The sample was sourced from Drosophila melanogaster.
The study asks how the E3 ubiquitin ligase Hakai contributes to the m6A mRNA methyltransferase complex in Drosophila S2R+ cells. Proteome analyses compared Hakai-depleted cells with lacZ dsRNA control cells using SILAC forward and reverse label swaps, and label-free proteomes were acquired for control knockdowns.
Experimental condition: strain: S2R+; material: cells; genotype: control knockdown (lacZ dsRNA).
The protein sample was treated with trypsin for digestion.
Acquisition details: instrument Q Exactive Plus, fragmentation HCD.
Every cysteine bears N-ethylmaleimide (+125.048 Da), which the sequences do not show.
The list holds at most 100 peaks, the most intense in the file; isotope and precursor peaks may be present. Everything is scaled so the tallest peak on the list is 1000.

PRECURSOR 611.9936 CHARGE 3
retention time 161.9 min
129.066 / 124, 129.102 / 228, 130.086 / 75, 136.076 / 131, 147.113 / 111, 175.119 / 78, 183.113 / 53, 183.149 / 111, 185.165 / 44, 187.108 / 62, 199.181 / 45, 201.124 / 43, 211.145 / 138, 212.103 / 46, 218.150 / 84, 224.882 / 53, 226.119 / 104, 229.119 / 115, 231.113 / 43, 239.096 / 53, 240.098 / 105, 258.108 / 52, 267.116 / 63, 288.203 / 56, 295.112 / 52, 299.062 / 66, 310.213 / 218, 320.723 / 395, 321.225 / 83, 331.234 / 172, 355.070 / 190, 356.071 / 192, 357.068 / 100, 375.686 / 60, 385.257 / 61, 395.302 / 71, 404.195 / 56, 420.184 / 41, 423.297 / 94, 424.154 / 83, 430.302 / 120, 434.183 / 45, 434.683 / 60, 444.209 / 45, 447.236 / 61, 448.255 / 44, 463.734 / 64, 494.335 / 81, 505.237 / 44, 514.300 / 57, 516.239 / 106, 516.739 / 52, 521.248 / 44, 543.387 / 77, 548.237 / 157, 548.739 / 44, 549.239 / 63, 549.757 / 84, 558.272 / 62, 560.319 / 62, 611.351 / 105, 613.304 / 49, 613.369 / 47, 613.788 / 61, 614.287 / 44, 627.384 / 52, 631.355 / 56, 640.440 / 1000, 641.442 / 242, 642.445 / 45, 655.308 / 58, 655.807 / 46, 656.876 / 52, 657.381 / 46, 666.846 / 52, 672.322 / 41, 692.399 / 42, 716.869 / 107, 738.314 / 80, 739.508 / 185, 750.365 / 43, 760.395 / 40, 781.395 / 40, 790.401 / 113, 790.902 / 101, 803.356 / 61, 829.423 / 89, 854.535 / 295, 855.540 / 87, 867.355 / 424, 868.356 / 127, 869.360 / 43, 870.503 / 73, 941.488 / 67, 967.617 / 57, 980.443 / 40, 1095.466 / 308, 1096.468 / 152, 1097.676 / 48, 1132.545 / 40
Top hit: M(+15.99)FEKDAEIDVPLVLAK, probability 99%
Modified residues: oxidation on M1
Formula: C83H136N18O26S
Calculated monoisotopic mass: 1832.9594 Da
Mass error: -0.2 ppm
Backbone bonds with an ion: 12 of 15
From protein: Eukaryotic translation initiation factor 3 subunit C (eIF3c, A1ZAX1)
Residues: 296-311
Measured neutral mass: 1832.959 Da
Order not fixed by the main ion series: M1-F2, K4-A6
Annotated peaks:
129.102 y1-H2O
130.086 y1-NH3
147.113 y1
183.149 PL-CO internal
201.124 y2-NH3
211.145 PL internal
218.150 y2
229.119 ID internal
231.113 b2-CH4SO
267.116 a2
295.112 b2
310.213 VPL internal
320.723 y6^2
321.225 y6^2 13C
331.234 y3
423.297 PLVL internal
424.154 b3
430.302 y4
434.183 b7^2
444.209 EKDA internal
494.335 PLVLA internal
543.387 y5
548.237 b9^2
548.739 b9^2 13C
640.440 y6
641.442 y6 13C
642.445 y6 13C2
738.314 b6
739.508 y7
803.356 b7-CH4SO
854.535 y8
855.540 y8 13C
867.355 b7
868.356 b7 13C
869.360 b7 13C2
967.617 y9
980.443 b8
1095.466 b9
1096.468 b9 13C
Probably co-isolated: EQFTFDKFYALYHK, charge 3, m/z 612.97; its peaks: b2 258.108, y3 447.236, y4 560.319, y5 631.355, y7 941.488